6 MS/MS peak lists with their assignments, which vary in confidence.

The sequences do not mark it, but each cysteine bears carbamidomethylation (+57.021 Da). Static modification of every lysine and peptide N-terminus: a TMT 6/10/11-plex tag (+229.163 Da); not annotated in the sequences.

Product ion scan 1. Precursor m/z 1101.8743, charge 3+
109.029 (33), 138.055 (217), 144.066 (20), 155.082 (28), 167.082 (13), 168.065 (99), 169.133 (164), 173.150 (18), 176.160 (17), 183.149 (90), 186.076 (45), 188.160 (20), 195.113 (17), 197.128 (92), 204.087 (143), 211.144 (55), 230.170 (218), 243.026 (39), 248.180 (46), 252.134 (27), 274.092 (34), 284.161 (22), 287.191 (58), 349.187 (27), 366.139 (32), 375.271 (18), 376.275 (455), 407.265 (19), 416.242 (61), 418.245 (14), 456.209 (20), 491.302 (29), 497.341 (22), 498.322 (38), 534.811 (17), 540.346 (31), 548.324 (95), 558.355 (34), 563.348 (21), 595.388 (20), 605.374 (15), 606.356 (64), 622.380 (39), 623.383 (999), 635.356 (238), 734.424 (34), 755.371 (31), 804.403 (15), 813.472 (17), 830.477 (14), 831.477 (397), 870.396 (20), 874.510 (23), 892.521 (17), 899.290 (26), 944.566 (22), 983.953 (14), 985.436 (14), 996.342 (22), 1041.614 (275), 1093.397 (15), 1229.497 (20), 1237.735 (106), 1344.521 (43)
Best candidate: GPRT[Phospho]PPGPPPPDDDEDDPVPLPVSGDK via the M+2 peak (confident)
Peak identities:
y1	376.275
y2	491.302
y3	548.324
y4	635.356
y5	734.424
y6	831.477
y6^2	416.242
y7	944.566
y8	1041.614
y10	1237.735
b1	287.191
b3	540.346
y6-18	813.472
b4-98	623.383
b7-98	874.510
b9-98^2	534.811
b14-98^2	804.403
b17-98^2	983.953
int(PG)	155.082
int(PV-28)	169.133
int(PL-28)	183.149
int(PP)	195.113
int(PV)	197.128
int(PL)	211.144
int(PPG)	252.134
int(PVS)	284.161
int(PPGP)	349.187
int(PVPL)	407.265
int(PVSGD)	456.209
intact tag	230.170

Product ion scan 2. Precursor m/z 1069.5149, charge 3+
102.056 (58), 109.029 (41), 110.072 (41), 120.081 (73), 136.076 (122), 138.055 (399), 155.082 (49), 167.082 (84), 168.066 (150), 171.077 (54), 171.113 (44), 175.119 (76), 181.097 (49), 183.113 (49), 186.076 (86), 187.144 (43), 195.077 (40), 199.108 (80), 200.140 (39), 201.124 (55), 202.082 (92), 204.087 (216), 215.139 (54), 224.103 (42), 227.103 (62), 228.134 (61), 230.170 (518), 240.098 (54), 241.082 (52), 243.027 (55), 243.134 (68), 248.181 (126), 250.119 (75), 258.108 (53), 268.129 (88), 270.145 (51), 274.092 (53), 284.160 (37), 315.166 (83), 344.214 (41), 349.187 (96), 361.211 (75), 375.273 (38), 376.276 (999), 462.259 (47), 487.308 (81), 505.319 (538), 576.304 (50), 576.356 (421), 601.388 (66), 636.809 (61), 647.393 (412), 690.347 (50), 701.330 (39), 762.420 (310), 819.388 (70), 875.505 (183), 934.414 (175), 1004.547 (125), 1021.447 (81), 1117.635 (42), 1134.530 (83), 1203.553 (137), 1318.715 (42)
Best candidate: unknown

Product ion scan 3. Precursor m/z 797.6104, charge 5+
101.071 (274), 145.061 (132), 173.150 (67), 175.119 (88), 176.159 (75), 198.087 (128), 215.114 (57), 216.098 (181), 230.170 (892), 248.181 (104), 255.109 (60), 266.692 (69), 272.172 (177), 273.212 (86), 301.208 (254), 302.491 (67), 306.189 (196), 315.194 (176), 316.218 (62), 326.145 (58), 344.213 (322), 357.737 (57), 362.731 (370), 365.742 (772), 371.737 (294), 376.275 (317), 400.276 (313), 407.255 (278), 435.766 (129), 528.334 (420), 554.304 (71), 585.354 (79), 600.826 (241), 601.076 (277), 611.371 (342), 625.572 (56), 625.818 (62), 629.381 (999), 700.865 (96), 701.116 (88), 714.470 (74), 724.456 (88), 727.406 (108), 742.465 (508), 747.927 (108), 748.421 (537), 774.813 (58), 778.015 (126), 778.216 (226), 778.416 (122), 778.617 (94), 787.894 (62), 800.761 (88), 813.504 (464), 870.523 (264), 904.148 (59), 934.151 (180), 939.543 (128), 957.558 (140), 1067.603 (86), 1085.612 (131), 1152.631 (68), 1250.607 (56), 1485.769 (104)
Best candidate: no reliable match

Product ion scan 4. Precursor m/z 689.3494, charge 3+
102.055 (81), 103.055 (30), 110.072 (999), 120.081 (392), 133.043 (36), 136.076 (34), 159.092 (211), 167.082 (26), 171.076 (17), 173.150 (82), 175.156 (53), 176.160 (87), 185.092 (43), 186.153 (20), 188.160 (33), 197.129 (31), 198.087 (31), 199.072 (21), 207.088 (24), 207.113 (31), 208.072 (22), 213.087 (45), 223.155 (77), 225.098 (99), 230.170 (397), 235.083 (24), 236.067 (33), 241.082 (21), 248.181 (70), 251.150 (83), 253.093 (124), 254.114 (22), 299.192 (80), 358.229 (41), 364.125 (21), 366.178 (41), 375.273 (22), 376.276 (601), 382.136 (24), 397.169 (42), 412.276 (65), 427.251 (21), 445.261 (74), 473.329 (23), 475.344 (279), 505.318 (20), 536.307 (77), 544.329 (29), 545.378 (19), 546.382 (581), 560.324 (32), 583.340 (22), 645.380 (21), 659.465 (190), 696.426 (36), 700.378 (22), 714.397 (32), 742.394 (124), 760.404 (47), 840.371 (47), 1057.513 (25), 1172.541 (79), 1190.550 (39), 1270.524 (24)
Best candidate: S[Phospho]LTNDWEDHLAVK (confident)
Peak identities:
y1	376.276
y2	475.344
y3	546.382
y4	659.465
b1	397.169
b5	840.371
b8	1270.524
b2-98	412.276
b5-98	742.394
b7-98	1057.513
b8-98	1172.541
int(HL-28)	223.155
int(DH-28)	225.098
int(HL)	251.150
int(DH)	253.093
int(EDH-18)	364.125
int(DHL)	366.178
int(EDH)	382.136
Imm-E	102.055
Imm-H	110.072
Imm-W	159.092
intact tag	230.170

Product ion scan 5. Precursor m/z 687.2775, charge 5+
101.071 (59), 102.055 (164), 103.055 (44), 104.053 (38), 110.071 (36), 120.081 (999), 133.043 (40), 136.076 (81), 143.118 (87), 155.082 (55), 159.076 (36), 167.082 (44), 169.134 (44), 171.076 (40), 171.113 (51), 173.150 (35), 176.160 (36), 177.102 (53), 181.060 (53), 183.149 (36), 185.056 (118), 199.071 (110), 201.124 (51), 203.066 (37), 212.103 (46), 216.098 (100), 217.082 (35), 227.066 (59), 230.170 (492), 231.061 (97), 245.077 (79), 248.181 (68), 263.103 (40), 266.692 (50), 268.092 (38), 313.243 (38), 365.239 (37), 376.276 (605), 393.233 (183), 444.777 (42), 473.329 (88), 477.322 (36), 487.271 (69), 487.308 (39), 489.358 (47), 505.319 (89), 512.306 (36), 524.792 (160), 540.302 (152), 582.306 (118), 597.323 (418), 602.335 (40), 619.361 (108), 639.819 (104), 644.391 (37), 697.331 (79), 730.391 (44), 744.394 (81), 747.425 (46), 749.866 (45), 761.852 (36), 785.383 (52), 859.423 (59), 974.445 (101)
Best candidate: YFGFDDLS[Phospho]ES[Phospho]EDDEDDDCQVERK via the M+1 peak (confident)
Peak identities:
y1	376.276
y2^2	266.692
y5^2	444.777
y6^2	524.792
y7^2	582.306
y8^2	639.819
y9^2	697.331
y10^2	761.852
b1	393.233
b2	540.302
b3	597.323
b4	744.394
b5	859.423
b6	974.445
y3-17	644.391
a1	365.239
a2	512.306
int(DD-28)	203.066
int(ED-28)	217.082
int(ED-18)	227.066
int(DD)	231.061
int(ED)	245.077
int(FD)	263.103
Imm-Q	101.071
Imm-E	102.055
Imm-F	120.081
Imm-C(cam)	133.043
Imm-Y	136.076
intact tag	230.170

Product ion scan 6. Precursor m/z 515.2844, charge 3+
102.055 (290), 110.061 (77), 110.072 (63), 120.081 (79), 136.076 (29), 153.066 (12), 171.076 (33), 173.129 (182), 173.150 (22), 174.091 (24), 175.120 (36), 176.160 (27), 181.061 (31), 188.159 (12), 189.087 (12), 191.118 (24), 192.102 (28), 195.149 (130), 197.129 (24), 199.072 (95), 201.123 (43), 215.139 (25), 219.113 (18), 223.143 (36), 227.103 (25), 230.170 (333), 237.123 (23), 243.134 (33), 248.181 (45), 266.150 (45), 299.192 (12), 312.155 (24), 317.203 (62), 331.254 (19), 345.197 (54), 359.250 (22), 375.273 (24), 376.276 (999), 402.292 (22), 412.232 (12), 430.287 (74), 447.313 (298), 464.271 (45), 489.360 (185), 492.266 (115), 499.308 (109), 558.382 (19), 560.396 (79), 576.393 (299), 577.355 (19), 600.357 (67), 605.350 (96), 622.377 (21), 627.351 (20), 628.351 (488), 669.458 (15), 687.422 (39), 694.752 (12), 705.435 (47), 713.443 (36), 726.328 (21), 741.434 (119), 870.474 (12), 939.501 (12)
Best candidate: SLS[Phospho]ELESLK (confident)
Peak identities:
y1	376.276
y2	489.360
y3	576.393
y4	705.435
b1	317.203
b2	430.287
b4	726.328
y1-17	359.250
y3-18	558.382
y4-18	687.422
b3-98	499.308
b4-98	628.351
b5-98	741.434
b6-98	870.474
a2	402.292
int(SL-28)	173.129
int(SL)	201.123
int(EL-28)	215.139
int(EL)	243.134
Imm-E	102.055
intact tag	230.170

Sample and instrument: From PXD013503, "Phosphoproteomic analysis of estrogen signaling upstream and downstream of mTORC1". The sample was sourced from Homo sapiens. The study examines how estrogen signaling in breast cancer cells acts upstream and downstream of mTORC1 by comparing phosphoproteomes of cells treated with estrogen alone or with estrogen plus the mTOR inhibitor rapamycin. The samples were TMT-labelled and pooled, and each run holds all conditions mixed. MS instrument: Q Exactive.